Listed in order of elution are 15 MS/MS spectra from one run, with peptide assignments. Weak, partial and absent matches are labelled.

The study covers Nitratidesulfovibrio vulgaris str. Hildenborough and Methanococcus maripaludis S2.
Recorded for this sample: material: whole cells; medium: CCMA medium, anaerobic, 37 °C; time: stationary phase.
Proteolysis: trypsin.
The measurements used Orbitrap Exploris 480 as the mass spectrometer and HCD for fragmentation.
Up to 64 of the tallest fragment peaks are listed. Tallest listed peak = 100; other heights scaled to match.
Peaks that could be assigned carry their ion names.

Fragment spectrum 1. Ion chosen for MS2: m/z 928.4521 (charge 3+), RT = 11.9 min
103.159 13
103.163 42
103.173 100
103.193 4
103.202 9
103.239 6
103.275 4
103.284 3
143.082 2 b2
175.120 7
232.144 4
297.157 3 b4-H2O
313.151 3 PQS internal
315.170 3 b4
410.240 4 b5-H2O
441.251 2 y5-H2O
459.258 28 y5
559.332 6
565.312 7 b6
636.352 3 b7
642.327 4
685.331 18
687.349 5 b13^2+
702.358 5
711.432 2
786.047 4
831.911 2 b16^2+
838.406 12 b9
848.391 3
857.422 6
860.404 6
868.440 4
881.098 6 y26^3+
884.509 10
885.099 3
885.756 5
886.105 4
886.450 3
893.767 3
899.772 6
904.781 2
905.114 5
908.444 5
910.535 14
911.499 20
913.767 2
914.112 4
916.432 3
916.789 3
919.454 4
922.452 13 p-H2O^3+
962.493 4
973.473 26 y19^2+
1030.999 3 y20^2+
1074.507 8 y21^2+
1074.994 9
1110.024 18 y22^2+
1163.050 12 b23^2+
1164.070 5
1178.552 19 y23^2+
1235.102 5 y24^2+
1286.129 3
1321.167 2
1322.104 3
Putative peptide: AAATLHASDIRHESTTGPQSEAAPGTGK, carrying a sodium ion in place of a proton (+21.982 Da) at an undetermined site - low, 40%; or something unlisted - low, 60%

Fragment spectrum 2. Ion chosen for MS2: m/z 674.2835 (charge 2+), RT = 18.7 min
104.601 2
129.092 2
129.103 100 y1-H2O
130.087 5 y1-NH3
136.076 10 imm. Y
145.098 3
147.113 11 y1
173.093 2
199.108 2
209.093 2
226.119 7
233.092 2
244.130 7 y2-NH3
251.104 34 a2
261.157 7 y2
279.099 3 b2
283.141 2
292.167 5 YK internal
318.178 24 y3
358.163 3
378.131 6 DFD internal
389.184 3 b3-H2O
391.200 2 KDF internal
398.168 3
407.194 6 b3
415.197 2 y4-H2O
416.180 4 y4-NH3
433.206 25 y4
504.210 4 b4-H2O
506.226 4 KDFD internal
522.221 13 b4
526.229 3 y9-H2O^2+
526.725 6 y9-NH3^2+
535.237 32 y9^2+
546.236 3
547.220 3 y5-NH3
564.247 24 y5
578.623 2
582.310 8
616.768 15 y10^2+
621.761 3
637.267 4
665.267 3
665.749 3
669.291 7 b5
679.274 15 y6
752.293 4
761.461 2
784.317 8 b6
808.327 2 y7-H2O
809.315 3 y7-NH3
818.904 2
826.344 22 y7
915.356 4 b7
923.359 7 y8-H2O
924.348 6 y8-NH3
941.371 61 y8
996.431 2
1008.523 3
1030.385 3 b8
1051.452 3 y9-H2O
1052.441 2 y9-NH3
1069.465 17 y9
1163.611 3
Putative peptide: DYKDFDMN(deam)GNK - very high, 99%
Error: +5.6 ppm | Share of listed intensity explained: 87% | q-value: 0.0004

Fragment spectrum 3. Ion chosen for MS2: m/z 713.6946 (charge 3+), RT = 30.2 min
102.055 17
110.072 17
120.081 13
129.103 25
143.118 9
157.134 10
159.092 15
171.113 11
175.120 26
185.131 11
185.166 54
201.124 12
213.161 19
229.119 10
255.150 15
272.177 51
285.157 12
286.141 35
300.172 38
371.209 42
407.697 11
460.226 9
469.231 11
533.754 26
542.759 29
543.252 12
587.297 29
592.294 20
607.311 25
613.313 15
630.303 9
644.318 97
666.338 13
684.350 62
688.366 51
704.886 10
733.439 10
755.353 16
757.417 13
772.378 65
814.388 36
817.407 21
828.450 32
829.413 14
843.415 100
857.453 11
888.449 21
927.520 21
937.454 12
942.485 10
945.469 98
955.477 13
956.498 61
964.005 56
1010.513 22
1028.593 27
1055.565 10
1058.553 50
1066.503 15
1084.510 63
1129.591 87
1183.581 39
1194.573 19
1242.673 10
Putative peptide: no reliable match

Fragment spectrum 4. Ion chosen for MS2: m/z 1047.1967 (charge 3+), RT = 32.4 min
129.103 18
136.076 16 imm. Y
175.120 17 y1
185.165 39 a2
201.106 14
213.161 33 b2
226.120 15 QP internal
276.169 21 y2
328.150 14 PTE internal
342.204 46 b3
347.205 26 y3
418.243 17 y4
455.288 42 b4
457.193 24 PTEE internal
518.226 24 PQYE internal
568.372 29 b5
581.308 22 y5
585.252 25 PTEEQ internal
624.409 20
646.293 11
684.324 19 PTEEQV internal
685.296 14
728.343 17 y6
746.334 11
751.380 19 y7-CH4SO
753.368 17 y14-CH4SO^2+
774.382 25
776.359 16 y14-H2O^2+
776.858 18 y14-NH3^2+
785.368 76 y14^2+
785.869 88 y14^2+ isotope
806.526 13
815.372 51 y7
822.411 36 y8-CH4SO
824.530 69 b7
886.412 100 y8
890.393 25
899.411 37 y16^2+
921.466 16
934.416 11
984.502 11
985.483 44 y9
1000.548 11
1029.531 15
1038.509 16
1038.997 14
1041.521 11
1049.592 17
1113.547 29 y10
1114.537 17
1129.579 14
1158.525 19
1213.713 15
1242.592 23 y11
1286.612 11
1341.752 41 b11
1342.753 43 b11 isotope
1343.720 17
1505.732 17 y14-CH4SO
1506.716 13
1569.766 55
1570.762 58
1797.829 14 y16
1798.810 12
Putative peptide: LVELLKQPQYEPMPTEEQVASM(ox)YAATR as its M+1 isotope - very high, 98%
Share of listed intensity explained: 70% | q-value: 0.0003

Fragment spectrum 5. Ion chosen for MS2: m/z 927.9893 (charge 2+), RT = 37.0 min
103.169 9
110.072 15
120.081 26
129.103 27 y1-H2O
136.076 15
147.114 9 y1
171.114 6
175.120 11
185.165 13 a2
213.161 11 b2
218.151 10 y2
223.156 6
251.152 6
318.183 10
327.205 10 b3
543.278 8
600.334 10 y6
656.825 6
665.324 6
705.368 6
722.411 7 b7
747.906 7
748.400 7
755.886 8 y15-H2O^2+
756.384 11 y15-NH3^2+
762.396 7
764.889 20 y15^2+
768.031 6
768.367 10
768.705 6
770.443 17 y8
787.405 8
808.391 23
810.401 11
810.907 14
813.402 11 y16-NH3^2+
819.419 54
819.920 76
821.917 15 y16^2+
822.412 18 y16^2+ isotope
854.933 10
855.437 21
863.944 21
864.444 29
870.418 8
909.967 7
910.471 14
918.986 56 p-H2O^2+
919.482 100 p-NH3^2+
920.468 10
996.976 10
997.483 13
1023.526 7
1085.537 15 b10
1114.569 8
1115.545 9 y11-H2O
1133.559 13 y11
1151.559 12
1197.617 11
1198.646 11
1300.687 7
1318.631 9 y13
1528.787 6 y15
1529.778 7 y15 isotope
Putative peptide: VLNPLGQPIDGLGPLDAK plus a calcium ion in place of two protons (+37.947 Da), site not determined - low, 40%; or something unlisted - low, 60%

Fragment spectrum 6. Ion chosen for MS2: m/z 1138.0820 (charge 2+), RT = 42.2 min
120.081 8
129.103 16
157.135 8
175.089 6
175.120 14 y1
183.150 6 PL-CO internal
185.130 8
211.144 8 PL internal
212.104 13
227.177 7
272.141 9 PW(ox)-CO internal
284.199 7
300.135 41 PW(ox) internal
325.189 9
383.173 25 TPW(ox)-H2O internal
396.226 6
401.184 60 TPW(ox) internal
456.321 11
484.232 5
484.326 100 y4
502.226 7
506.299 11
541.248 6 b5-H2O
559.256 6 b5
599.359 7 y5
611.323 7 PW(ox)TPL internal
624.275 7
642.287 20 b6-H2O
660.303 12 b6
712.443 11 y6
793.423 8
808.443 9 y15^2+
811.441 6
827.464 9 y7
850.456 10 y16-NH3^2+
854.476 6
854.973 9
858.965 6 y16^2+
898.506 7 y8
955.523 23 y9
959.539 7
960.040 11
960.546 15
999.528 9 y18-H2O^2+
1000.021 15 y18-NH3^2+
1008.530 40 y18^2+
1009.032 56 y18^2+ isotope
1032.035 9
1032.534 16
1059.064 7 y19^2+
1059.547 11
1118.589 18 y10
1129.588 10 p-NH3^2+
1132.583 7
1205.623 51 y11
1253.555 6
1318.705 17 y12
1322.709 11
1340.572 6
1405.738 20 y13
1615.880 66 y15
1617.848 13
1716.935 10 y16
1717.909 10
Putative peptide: SATPW(ox)TPLSISYGADLDPVIR - moderate, 65%; or SATP(ox)WTPLSISYGADLDPVIR - very low, 10%; or something unlisted - very low, 25%

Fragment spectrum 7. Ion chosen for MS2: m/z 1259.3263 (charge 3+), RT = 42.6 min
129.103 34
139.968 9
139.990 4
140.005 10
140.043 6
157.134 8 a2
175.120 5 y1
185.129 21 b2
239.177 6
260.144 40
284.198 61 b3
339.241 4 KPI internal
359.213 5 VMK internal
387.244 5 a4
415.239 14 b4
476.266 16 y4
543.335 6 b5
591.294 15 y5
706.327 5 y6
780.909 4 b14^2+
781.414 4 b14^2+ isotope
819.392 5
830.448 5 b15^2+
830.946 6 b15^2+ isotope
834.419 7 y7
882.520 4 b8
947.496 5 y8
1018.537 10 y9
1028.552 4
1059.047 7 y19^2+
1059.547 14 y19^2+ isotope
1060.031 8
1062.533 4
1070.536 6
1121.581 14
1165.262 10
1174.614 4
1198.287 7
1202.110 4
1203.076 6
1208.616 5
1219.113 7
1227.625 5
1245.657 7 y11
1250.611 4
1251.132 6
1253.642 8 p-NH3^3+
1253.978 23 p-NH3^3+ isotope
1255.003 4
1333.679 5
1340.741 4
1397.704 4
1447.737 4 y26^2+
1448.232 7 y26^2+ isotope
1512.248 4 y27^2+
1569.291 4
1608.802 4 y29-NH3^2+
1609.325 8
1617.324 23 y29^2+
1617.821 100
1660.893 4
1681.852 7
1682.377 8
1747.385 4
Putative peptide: ALVMKPIETQLDAQVPNLAFAEENIAIKDDLMGR with a sodium ion in place of a proton (+21.982 Da); the site is not settled - low, 40%; or something unlisted - low, 60%

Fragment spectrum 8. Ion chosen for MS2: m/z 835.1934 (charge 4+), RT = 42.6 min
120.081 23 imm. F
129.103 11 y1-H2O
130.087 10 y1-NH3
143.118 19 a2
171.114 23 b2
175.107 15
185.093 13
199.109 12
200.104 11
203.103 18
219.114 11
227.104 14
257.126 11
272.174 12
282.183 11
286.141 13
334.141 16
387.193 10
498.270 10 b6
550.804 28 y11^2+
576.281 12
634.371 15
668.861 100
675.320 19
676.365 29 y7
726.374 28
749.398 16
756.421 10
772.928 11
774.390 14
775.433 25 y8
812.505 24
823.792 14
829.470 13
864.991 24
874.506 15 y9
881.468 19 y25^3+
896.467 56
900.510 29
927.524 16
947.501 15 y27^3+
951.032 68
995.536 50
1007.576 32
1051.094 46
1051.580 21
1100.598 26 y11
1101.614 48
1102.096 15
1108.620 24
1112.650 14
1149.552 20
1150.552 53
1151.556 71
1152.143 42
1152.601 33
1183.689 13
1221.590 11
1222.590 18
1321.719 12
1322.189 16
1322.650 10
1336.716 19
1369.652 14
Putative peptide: AVAQGAPTPESTFVLEKFGLTAPEVVSSVAGQK with a sodium ion in place of a proton (+21.982 Da) (unlocalised) - low, 40%; or something unlisted - low, 60%

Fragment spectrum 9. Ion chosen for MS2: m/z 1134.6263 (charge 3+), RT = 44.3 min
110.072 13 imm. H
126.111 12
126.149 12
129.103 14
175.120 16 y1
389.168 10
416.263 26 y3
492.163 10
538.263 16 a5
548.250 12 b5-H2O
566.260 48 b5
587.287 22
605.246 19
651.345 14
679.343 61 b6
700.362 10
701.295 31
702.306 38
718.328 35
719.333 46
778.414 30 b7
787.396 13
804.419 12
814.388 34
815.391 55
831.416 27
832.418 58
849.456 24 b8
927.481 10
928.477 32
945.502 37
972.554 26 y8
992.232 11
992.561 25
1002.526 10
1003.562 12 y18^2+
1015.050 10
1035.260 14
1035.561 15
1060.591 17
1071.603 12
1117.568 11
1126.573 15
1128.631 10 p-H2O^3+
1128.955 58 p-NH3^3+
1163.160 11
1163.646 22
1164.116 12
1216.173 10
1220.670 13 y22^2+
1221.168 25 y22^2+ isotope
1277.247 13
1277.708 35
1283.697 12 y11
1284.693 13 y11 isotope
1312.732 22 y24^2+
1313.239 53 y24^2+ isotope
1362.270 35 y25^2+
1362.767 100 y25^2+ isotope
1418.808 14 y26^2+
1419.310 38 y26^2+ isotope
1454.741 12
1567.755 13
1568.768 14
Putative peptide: EAVEHIVALDAILPIVNKGNPVDNLTIDQLR with a sodium ion in place of a proton (+21.982 Da); the site is not settled - low, 40%; or something unlisted - low, 60%

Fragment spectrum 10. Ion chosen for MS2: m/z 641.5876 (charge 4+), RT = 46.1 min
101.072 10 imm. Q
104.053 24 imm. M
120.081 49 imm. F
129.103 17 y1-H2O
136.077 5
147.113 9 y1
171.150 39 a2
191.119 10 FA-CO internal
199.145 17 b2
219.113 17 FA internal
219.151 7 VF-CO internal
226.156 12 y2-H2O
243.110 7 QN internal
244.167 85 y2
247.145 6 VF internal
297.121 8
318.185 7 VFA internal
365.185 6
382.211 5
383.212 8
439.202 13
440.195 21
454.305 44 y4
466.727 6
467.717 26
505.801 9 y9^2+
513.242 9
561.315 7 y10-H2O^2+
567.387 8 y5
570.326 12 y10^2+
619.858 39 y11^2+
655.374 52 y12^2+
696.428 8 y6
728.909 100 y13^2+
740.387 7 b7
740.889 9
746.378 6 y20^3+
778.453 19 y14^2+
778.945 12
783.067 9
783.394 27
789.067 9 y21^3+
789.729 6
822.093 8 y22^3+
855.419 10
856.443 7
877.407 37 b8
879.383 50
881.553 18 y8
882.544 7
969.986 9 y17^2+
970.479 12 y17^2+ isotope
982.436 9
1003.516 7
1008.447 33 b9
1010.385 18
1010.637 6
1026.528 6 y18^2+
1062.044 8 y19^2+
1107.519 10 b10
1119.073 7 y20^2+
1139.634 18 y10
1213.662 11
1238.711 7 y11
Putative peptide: VVQNAIDDMVFAVEEGKEIPLPK plus a sodium ion in place of a proton (+21.982 Da), site not determined - high, 90%

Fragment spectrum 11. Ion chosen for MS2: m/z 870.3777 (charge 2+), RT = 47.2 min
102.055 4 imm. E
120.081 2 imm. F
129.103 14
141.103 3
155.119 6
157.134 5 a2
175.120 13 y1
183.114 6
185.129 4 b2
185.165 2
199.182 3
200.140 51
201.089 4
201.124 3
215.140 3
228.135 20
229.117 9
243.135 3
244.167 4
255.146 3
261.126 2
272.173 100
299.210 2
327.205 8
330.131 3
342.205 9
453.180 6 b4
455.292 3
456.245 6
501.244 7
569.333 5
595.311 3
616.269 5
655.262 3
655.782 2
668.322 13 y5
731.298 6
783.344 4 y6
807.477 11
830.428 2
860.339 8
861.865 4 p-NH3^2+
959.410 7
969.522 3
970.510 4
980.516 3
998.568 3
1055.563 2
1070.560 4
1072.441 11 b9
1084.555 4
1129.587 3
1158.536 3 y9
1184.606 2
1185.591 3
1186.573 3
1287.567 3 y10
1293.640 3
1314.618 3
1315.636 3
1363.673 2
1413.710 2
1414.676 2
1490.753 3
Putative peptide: AIMDEVFEDFQSMR with a sodium ion in place of a proton (+21.982 Da) (unlocalised) - low, 40%; or something unlisted - low, 60%

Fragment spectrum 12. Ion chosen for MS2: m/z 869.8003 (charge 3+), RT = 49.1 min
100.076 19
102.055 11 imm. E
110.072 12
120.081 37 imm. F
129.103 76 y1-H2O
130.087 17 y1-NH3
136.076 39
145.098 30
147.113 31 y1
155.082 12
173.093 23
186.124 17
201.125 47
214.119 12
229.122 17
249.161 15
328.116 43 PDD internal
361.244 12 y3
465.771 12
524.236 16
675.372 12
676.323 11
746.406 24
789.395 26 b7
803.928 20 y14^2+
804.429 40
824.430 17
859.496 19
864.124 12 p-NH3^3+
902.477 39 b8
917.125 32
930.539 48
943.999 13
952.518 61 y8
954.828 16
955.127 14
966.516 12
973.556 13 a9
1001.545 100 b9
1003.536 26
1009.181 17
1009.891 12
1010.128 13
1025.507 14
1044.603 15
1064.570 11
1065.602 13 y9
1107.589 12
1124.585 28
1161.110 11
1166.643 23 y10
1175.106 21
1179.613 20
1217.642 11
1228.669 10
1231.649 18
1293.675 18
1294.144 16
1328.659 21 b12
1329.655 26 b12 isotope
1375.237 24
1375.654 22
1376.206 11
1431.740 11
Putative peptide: AFIERGDLVPDDITIPMVLETLK with a sodium ion in place of a proton (+21.982 Da) (unlocalised) - low, 40%; or something unlisted - low, 60%

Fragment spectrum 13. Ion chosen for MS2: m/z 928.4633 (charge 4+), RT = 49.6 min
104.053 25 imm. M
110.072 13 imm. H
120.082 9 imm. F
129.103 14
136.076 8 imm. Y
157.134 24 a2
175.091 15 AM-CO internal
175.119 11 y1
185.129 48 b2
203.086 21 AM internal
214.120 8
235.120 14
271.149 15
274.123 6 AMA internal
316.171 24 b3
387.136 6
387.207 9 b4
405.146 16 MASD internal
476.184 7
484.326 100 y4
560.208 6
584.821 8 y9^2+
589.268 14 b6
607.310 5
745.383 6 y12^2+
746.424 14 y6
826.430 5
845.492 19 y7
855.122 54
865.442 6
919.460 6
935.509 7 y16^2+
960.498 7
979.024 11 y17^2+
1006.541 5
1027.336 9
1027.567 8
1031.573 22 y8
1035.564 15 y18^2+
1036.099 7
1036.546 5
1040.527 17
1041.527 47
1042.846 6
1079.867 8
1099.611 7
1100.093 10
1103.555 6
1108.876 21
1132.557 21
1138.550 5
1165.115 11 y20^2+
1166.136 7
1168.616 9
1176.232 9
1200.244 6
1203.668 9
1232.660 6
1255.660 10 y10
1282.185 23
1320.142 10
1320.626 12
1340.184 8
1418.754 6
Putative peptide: IAMASDPESLDPH(ox)MQLSGPILAYSHWVFDPLVR as its M+2 isotope - low, 45%; or IAMASDP(ox)ESLDPHMQLSGPILAYSHWVFDPLVR as its M+2 isotope - very low, 35%; or IAMASDPESLDP(ox)HMQLSGPILAYSHWVFDPLVR as its M+2 isotope - very low, 10%; or IAMASDPESLDPHM(ox)QLSGPILAYSHWVFDPLVR as its M+2 isotope - very low, 5%

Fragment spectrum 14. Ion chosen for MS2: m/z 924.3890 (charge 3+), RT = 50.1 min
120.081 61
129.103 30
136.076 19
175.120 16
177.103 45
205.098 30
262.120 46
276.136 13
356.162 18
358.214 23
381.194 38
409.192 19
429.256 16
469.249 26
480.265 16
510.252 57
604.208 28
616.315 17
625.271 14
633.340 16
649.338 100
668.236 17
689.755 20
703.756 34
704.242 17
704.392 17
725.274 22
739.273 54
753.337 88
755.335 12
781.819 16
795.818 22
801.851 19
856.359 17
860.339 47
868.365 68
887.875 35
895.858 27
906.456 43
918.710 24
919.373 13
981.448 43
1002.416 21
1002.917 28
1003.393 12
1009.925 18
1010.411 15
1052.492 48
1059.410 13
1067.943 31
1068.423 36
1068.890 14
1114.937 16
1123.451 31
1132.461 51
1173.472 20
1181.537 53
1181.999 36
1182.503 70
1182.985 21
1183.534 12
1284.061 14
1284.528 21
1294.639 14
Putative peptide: unknown

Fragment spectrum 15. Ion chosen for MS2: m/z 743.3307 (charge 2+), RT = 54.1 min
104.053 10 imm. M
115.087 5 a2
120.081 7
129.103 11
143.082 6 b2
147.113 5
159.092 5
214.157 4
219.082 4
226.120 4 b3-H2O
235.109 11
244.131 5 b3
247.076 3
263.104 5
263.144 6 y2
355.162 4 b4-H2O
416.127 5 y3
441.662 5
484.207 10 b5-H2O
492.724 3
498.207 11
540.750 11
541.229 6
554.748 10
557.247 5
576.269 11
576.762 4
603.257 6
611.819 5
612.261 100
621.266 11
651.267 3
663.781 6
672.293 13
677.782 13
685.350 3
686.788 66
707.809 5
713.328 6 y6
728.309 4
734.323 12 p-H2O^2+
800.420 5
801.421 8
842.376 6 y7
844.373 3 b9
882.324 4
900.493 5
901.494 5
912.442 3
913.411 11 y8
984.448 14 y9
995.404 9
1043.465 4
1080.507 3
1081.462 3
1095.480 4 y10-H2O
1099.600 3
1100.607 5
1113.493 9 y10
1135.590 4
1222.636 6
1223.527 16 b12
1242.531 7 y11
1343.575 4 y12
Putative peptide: AATEEAAEALIDML and a potassium ion in place of a proton (+37.956 Da), position not fixed by the fragments - high, 90%